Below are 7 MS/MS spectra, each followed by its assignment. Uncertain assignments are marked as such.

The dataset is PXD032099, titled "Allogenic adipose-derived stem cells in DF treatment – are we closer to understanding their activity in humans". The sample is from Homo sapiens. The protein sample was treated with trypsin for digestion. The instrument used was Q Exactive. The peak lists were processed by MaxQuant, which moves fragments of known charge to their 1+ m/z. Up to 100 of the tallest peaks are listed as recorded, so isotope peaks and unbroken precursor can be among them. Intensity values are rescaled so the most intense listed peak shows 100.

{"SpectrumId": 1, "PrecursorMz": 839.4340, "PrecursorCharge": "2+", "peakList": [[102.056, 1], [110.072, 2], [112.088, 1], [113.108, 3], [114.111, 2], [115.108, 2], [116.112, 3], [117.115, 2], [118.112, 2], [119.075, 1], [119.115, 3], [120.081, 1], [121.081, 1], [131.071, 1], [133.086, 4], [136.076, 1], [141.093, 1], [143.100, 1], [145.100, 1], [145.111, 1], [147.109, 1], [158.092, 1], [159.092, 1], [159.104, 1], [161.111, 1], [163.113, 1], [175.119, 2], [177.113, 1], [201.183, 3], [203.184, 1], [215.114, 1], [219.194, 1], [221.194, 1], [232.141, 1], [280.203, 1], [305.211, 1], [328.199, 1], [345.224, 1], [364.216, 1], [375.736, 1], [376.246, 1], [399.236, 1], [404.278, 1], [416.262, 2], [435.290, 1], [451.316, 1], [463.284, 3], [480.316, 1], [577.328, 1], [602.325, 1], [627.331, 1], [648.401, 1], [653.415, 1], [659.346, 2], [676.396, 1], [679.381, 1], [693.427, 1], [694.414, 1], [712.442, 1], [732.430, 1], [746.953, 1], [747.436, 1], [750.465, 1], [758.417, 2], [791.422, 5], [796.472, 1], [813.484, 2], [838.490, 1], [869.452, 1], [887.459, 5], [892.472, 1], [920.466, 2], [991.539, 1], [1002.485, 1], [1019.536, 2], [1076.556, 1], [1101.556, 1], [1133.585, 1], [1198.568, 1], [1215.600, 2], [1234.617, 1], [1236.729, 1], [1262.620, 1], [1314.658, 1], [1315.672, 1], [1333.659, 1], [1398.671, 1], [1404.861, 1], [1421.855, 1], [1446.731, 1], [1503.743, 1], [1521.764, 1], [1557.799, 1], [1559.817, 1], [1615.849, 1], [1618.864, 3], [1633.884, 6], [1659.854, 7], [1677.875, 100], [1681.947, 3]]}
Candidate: [+304.2054]-VEEELDRAQER
Posterior probability: 0.40
Competing matches: [+304.2054]-EEEDREVAAAVR, 0.20; another sequence or form, 0.40
Ion assignments for the leading candidate: [(102.056, "imm. E"), (112.088, "imm. R-NH3"), (113.108, "reporter"), (114.111, "reporter"), (115.108, "reporter"), (116.112, "reporter"), (117.115, "reporter"), (118.112, "reporter"), (119.115, "reporter"), (158.092, "y1-NH3"), (175.119, "y1"), (305.211, "tag ion"), (404.278, "b1"), (659.346, "y5"), (791.422, "b4"), (869.452, "y7-H2O"), (887.459, "y7"), (1019.536, "b6"), (1503.743, "b10"), (1677.875, "precursor")]

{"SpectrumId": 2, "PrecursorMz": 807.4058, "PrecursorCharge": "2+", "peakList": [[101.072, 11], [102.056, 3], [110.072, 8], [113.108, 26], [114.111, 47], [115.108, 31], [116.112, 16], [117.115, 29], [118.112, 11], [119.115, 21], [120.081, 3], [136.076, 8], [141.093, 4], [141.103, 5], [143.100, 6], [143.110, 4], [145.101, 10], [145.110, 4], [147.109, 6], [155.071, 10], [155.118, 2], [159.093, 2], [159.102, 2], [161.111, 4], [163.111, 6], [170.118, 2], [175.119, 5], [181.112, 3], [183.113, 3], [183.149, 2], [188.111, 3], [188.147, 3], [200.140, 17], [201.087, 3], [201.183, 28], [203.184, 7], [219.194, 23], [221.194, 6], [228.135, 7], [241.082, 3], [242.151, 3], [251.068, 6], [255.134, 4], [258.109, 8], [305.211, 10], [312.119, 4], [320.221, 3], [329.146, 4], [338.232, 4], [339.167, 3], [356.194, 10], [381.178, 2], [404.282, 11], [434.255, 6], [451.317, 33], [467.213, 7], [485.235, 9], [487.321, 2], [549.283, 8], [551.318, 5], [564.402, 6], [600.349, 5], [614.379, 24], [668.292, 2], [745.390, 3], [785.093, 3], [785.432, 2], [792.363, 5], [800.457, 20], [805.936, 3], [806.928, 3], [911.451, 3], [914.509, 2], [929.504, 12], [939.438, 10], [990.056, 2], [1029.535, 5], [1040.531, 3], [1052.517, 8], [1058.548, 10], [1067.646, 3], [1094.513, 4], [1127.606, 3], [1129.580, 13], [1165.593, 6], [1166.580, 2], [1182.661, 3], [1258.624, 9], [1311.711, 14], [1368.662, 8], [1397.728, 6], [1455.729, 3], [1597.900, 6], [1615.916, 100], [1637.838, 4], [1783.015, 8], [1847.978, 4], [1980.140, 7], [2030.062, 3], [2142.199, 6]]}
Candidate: NLQEAEEWYK[+304.2054]
Posterior probability: 0.99
PTMs: an iTRAQ 8-plex tag on K10 | Calculated mass: 1612.8040 Da | Mass error: -4.3 ppm | Matched intensity: 45% | Bond coverage: 8 of 9
Ion assignments: [(101.072, "imm. Q"), (102.056, "imm. E"), (113.108, "reporter"), (114.111, "reporter"), (115.108, "reporter"), (116.112, "reporter"), (117.115, "reporter"), (118.112, "reporter"), (119.115, "reporter"), (136.076, "imm. Y"), (159.093, "imm. W"), (200.140, "a2"), (228.135, "b2"), (305.211, "tag ion"), (329.146, "QEA internal"), (339.167, "b3-NH3"), (356.194, "b3"), (451.317, "y1"), (485.235, "b4"), (614.379, "y2"), (668.292, "b6-NH3"), (800.457, "y3"), (929.504, "y4"), (1040.531, "y5-H2O"), (1058.548, "y5"), (1129.580, "y6"), (1258.624, "y7"), (1368.662, "y8-H2O")]

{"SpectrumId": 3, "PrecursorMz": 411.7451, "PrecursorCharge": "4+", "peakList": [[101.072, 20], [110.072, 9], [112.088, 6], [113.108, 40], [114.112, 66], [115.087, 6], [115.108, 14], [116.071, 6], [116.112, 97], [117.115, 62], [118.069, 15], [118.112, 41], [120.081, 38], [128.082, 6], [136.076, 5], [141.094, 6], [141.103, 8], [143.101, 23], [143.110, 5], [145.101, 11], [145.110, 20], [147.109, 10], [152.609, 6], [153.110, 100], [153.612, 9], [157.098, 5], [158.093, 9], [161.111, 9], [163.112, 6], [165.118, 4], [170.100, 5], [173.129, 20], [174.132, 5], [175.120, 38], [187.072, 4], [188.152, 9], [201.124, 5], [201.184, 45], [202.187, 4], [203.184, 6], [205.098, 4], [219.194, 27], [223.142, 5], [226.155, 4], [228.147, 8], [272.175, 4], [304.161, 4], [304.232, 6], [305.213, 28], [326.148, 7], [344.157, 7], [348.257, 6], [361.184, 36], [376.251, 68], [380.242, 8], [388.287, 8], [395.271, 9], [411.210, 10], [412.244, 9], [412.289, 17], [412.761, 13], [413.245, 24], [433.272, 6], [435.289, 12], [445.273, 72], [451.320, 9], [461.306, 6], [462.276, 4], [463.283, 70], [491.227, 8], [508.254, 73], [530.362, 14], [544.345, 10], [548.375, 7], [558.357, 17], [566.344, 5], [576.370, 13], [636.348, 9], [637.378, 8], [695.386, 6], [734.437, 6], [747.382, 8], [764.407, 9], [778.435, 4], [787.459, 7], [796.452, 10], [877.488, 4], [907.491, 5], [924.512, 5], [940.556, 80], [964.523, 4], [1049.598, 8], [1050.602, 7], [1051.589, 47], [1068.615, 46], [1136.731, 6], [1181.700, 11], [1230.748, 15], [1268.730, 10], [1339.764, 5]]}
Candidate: [+304.2054]-ASLQK[+304.2054]FGER
Posterior probability: 0.85
Competing matches: [+304.2054]-ASIQK[+304.2054]FGER, 0.15
PTMs: an iTRAQ 8-plex tag on the N-terminus and an iTRAQ 8-plex tag on K5 | Calculated mass: 1642.9616 Da | Mass error: -6.3 ppm | Matched intensity: 60% | Bond coverage: 8 of 8
Ion assignments for the leading candidate: [(101.072, "imm. Q"), (112.088, "imm. R-NH3"), (113.108, "reporter"), (114.112, "reporter"), (115.108, "reporter"), (116.112, "reporter"), (117.115, "reporter"), (118.112, "reporter"), (158.093, "y1-NH3"), (173.129, "SL-CO internal"), (174.132, "SL-CO internal 13C"), (175.120, "y1"), (187.072, "GE internal"), (201.124, "SL internal"), (205.098, "FG internal"), (304.161, "y2"), (305.213, "tag ion"), (344.157, "y3-NH3"), (348.257, "a1"), (361.184, "y3"), (376.251, "b1"), (435.289, "a2"), (445.273, "b2-H2O"), (463.283, "b2"), (491.227, "y4-NH3"), (508.254, "y4"), (548.375, "a3"), (558.357, "b3-H2O"), (576.370, "b3"), (940.556, "y5"), (1051.589, "y6-NH3"), (1068.615, "y6"), (1136.731, "b5"), (1181.700, "y7"), (1268.730, "y8")]

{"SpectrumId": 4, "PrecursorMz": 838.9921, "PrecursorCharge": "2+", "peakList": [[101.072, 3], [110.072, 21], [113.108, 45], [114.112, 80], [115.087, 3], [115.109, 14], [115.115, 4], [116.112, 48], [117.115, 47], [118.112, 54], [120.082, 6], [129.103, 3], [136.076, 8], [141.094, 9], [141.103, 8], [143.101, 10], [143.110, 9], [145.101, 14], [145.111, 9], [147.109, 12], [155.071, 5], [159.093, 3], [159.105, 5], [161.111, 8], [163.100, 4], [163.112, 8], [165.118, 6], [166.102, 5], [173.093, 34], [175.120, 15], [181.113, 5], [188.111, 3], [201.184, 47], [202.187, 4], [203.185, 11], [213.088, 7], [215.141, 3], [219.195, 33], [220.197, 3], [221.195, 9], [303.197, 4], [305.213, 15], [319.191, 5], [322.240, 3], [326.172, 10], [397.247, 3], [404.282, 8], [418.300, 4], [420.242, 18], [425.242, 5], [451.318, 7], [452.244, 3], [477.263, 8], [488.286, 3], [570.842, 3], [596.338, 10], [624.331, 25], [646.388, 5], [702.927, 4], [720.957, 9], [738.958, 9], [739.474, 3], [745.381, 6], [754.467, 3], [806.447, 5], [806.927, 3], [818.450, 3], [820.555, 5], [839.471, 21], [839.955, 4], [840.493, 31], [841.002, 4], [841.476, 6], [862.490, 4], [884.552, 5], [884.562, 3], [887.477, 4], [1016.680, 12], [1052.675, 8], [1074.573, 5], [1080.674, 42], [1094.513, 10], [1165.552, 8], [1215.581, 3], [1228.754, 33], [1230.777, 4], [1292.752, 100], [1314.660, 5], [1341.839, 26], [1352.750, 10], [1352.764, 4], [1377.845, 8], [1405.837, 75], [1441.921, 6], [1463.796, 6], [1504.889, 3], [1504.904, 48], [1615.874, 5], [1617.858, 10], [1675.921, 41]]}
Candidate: [+304.2054]-M[+15.9949]K[+304.2054]PVPDLVPG
Posterior probability: 0.95
PTMs: an iTRAQ 8-plex tag on the N-terminus, oxidation on M1 and an iTRAQ 8-plex tag on K2 | Calculated mass: 1675.9792 Da | Mass error: -5.7 ppm | Matched intensity: 53% | Bond coverage: 6 of 9
Ion assignments: [(113.108, "reporter"), (114.112, "reporter"), (115.109, "reporter"), (115.115, "reporter"), (116.112, "reporter"), (117.115, "reporter"), (118.112, "reporter"), (173.093, "y2"), (305.213, "tag ion"), (326.172, "PDL internal"), (425.242, "VPDL internal"), (452.244, "b1"), (820.555, "b2-CH4SO"), (884.552, "b2"), (1016.680, "b4-CH4SO"), (1052.675, "a4"), (1080.674, "b4"), (1228.754, "b6-CH4SO"), (1292.752, "b6"), (1341.839, "b7-CH4SO"), (1377.845, "a7"), (1405.837, "b7"), (1504.904, "b8")]

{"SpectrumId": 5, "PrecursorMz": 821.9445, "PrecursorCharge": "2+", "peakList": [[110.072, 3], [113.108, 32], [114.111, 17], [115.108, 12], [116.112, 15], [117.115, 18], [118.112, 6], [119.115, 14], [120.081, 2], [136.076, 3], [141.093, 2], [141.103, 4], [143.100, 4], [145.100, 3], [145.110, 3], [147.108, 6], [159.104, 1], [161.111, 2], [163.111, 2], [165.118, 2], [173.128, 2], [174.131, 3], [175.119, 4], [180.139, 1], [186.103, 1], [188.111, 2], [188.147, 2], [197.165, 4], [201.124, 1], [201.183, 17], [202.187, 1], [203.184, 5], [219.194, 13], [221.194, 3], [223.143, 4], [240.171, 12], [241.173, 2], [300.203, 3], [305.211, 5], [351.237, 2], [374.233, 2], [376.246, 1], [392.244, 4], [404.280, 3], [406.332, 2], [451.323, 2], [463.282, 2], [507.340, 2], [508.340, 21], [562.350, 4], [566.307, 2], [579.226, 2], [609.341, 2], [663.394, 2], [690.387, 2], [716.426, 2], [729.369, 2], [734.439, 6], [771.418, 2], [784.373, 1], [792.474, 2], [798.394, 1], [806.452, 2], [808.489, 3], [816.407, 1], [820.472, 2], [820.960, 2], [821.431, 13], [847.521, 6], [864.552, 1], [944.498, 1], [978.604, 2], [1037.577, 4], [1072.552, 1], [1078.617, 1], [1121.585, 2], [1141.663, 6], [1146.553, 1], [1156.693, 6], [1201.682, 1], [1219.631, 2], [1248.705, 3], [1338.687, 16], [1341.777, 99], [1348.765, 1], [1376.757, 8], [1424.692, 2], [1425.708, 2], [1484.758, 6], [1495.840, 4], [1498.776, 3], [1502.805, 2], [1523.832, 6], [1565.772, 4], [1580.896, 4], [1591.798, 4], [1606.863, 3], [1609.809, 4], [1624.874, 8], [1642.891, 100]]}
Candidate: [+304.2054]-SSSYSK[+304.2054]QFT
Posterior probability: 0.80
Competing matches: another sequence or form, 0.20
Ion assignments: [(113.108, "reporter"), (114.111, "reporter"), (115.108, "reporter"), (116.112, "reporter"), (117.115, "reporter"), (118.112, "reporter"), (119.115, "reporter"), (136.076, "imm. Y"), (305.211, "tag ion"), (392.244, "b1"), (566.307, "b3"), (729.369, "b4"), (798.394, "b5-H2O"), (816.407, "b5"), (1248.705, "b6"), (1348.765, "a7"), (1376.757, "b7"), (1495.840, "a8"), (1523.832, "b8"), (1642.891, "precursor")]

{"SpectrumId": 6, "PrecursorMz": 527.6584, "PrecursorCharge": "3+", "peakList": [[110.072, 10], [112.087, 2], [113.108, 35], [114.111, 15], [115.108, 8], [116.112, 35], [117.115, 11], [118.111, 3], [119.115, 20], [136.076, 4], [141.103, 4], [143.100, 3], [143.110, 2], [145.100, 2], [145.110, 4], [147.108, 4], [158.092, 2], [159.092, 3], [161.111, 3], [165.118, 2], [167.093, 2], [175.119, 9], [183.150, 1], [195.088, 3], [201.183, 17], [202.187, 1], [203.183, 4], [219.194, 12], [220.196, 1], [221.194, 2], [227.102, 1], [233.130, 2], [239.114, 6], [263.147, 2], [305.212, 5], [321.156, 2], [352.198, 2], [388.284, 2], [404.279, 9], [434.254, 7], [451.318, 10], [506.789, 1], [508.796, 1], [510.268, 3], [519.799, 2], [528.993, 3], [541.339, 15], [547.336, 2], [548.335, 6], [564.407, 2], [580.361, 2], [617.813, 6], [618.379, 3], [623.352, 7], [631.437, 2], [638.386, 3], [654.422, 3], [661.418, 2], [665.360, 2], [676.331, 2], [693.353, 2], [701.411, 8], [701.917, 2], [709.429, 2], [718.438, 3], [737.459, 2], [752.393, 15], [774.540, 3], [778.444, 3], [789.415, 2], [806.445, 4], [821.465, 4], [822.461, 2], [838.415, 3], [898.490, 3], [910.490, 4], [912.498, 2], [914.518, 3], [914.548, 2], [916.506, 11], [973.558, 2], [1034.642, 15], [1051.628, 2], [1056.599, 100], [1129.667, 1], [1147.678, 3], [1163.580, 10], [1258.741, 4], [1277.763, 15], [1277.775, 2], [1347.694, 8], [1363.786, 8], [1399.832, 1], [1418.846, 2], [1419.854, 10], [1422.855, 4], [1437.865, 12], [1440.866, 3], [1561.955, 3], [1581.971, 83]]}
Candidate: [+304.2054]-EDRTPLIK[+304.2054] via the M+1 peak
Posterior probability: 0.25
Competing matches: another sequence or form, 0.75
Ion assignments: [(112.087, "imm. R-NH3"), (113.108, "reporter"), (114.111, "reporter"), (115.108, "reporter"), (116.112, "reporter"), (117.115, "reporter"), (118.111, "reporter"), (119.115, "reporter"), (434.254, "b1"), (451.318, "y1"), (508.796, "b6++"), (564.407, "y2"), (774.540, "y4"), (778.444, "a4"), (789.415, "b4-NH3"), (806.445, "b4"), (1129.667, "b7")]

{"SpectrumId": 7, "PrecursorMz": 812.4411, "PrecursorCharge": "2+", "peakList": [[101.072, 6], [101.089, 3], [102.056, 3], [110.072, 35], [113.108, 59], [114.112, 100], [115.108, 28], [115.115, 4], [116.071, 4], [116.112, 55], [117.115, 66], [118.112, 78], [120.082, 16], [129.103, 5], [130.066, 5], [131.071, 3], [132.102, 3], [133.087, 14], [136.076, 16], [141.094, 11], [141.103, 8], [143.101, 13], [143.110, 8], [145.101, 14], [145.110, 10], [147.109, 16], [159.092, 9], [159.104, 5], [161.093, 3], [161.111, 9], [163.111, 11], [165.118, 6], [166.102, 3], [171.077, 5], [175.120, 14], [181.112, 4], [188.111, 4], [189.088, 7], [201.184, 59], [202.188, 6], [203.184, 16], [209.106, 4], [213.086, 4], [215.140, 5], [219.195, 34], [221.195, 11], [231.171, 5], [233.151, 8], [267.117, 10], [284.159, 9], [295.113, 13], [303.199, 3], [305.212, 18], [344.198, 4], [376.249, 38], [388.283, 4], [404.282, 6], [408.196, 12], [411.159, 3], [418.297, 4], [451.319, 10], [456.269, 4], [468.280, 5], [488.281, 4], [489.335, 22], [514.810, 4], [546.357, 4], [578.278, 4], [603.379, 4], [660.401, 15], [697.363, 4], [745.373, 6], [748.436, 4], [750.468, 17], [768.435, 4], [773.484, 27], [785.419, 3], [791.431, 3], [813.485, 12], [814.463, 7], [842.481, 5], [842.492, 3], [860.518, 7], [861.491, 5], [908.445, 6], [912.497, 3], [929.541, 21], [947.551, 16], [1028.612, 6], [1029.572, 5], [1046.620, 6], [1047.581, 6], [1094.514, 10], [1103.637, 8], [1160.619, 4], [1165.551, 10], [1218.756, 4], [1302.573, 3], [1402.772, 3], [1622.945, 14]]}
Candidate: [+304.2054]-AIGGGLSSVGGGSSTI
Posterior probability: 0.99
PTMs: an iTRAQ 8-plex tag on the N-terminus | Calculated mass: 1622.8782 Da | Mass error: -6.5 ppm | Matched intensity: 48% | Bond coverage: 12 of 15
Ion assignments: [(113.108, "reporter"), (114.112, "reporter"), (115.108, "reporter"), (115.115, "reporter"), (116.112, "reporter"), (117.115, "reporter"), (118.112, "reporter"), (132.102, "y1"), (215.140, "y2-H2O"), (233.151, "y2"), (305.212, "tag ion"), (376.249, "b1"), (489.335, "b2"), (546.357, "b3"), (578.278, "y7"), (603.379, "b4"), (660.401, "b5"), (773.484, "b6"), (860.518, "b7"), (929.541, "b8-H2O"), (947.551, "b8"), (1028.612, "b9-H2O"), (1046.620, "b9"), (1103.637, "b10")]